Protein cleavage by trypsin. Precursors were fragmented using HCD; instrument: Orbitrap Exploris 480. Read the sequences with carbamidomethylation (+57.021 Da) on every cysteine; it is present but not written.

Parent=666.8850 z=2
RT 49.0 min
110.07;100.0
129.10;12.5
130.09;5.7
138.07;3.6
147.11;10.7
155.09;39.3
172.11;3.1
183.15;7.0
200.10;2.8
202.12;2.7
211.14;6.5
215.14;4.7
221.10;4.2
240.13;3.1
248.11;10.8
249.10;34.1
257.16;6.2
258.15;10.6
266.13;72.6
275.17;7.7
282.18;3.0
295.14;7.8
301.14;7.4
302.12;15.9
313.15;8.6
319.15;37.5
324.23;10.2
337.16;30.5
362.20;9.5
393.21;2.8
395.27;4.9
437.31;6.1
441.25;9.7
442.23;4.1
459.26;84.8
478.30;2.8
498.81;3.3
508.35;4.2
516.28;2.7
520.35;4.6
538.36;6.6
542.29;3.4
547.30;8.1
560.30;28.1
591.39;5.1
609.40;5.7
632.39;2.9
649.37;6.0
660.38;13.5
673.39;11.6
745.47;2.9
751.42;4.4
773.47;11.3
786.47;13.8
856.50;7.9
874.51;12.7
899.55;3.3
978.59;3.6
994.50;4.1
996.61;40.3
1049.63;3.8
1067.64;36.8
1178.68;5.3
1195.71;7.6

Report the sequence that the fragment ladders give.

The precursor at m/z 666.8850, charge 2+, has a neutral mass of 1331.755 Da.

y ladder (C-terminus first), start = water + proton (19.018):
y1 147.11: +128.09 = K
y2 275.17: +128.06 = Q
y3 362.20: +87.03 = S
y4 459.26: +97.06 = P
y5 560.30: +101.04 = T
y6 673.39: +113.09 = L/I
y7 786.47: +113.08 = L/I
y8 899.55: +113.08 = L/I
y9 996.61: +97.06 = P
y10 1067.64: +71.03 = A
y11 1195.71: +128.07 = Q
Between the last y ion and the whole peptide (MH+): 137.05 = H

b-ion series, N-terminus onward, starting at 1.007 (a proton):
b2 266.13: +265.12 = a gap that could be H + Q
b3 337.16: +71.03 = A
b5 547.30: +210.14 = a gap that could be L/I + P
b6 660.38: +113.08 = L/I
b7 773.47: +113.09 = L/I
b8 874.51: +101.04 = T

The peptide that matches is HQAPILLTPSQK, with a calculated mass of 1331.756 Da. The steps do not tell L from I, so the letters chosen there are not shown by the ladders.

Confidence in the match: 99%
Ion assignments: {"imm. H": 110.07, "y4": 459.26, "b2": 266.13, "y9": 996.61, "b3-H2O": 319.15, "y10": 1067.64, "b2-NH3": 249.10, "b3": 337.16, "y5": 560.30, "y7": 786.47, "b6": 660.38, "b8": 874.51, "y1-H2O": 129.10, "y6": 673.39, "b7": 773.47, "b2-H2O": 248.11, "y1": 147.11, "y2-NH3": 258.15, "int PIL": 324.23, "y4-H2O": 441.25, "y3": 362.20, "int PSQ": 313.15, "b5": 547.30, "b8-H2O": 856.50, "int PSQ-H2O": 295.14, "y2": 275.17, "y11": 1195.71, "int PI-CO": 183.15, "int PILLT": 538.36, "int PI": 211.14, "y2-H2O": 257.16, "int PILL": 437.31, "y1-NH3": 130.09, "y11-NH3": 1178.68, "int APIL": 395.27, "int LT": 215.14, "y4-NH3": 442.23, "y10-H2O": 1049.63, "y9-H2O": 978.59, "y5-H2O": 542.29, "y9 2+": 498.81, "y8": 899.55, "int QA-CO": 172.11, "int API": 282.18, "a6": 632.39, "a7": 745.47, "int QA": 200.10}